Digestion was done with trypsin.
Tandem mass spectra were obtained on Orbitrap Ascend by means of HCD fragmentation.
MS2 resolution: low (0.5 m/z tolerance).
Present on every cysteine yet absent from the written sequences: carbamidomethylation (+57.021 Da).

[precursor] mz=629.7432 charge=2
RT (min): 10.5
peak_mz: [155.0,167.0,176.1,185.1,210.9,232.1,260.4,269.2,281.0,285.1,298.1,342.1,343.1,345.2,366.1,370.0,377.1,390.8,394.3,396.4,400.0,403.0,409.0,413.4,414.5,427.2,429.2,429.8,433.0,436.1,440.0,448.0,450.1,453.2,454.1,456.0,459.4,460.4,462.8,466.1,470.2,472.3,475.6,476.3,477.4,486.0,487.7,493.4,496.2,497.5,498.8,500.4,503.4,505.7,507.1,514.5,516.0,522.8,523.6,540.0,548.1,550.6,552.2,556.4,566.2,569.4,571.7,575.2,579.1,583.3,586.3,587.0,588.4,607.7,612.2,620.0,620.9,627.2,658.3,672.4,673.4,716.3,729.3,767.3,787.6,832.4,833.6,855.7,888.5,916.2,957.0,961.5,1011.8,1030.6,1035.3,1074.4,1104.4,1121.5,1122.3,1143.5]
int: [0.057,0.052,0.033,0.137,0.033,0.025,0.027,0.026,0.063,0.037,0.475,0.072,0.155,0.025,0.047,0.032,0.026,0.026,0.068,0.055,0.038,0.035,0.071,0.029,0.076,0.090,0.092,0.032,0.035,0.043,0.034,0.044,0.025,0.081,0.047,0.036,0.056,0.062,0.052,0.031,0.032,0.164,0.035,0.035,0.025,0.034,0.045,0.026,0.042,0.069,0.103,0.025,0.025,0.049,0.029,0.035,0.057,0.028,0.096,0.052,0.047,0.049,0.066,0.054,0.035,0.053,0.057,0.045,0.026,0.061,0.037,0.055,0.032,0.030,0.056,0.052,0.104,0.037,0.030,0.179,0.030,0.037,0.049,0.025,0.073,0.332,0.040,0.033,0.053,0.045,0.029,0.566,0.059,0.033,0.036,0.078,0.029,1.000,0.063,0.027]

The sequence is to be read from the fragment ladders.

With m/z 629.7432 and charge 2+, the precursor has a neutral mass of 1257.472 Da.

Series: y; read from: C-terminus; start: water plus a proton (19.018):
y ion 185.1: +166.1 = a gap that this step does not resolve
y ion 343.1: +158.0 = a mass that would fit A + S, or G + T
y ion 472.3: +129.2 = E
y ion 672.4: +200.1 = a mass that would fit A + E, or L/I + S, or T + V
y ion 832.4: +160.0 = C(+57.02)
y ion 961.5: +129.1 = E
y ion 1121.5: +160.0 = C(+57.02)
Whole peptide (MH+) minus the last y ion: 137.0 = H

b ladder, starting at 1.007 for a proton, read from the N-terminus:
b2 298.1: +297.1 = a mass that would fit C(+57.02) + H
b3 427.2: +129.1 = E
b5 658.3: +231.1 = a mass that would fit A + C(+57.02)
b ion 1074.4: +416.1 = a gap that this step does not resolve
MH+ less water exceeds the last b ion by 166.1, corresponding to a gap that this step does not resolve

Given the precursor mass, the b ion at 658.3 and the y ion at 672.4 break bonds that are 71.2 apart: A
Given the precursor mass, the b ion at 658.3 and the y ion at 472.3 break bonds that are 128.9 apart: E

Together the steps give HCECAEE[158.0 Da][166.1 Da], with each open stretch written as its mass.

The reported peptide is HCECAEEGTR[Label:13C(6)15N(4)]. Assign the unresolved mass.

158.0 = GT (calculated 158.069)
166.1 = R[Label:13C(6)15N(4)] (calculated 166.109)
The whole peptide comes to 1257.474 Da, against 1257.472 measured.

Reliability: 0.99
Assigned peaks: {"185.1": "y1", "269.2": "y2-NH3", "298.1": "b2", "343.1": "y3", "427.2": "b3", "472.3": "y4", "583.3": "y5-H2O", "620.9": "p-H2O²⁺", "658.3": "b5", "672.4": "y6", "673.4": "y6 iso1", "832.4": "y7", "961.5": "y8", "1074.4": "b9", "1121.5": "y9"}